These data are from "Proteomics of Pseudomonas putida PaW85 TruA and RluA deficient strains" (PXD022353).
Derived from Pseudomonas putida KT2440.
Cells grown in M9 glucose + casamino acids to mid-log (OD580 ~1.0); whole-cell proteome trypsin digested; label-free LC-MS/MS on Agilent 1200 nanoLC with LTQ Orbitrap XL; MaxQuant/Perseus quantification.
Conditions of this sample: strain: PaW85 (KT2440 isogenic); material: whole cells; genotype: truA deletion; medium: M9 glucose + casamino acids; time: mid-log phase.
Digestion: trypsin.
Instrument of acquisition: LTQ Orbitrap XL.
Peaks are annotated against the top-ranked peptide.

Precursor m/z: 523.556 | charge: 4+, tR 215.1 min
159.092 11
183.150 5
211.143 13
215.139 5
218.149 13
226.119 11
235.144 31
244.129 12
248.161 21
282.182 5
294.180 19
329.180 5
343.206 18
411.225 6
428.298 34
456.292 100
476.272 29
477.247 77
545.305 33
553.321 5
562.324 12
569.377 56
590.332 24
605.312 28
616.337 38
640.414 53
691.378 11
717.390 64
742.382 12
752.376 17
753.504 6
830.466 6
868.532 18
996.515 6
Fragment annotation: y2 at 218.149; y4 at 477.247; y5 at 590.332; y6 at 691.378; y9 at 996.515; b3 at 343.206; b4 at 456.292; b5 at 569.377; b6 at 640.414; b7 at 753.504; b8 at 868.532; y3-NH3 at 329.180; y13-H2O++ at 717.390; a4 at 428.298; int(TL) at 215.139; int(DK) at 244.129
Shortlist:
1. RVSILAIDKVFASTLMQAK: 99%
Modifications: none
Molecular formula: C94H163N25O26S
Neutral mass: 2090.195 Da
Order taken from the database: R1-S3, K9-V10, F11-S13, M16-Q17, A18-K19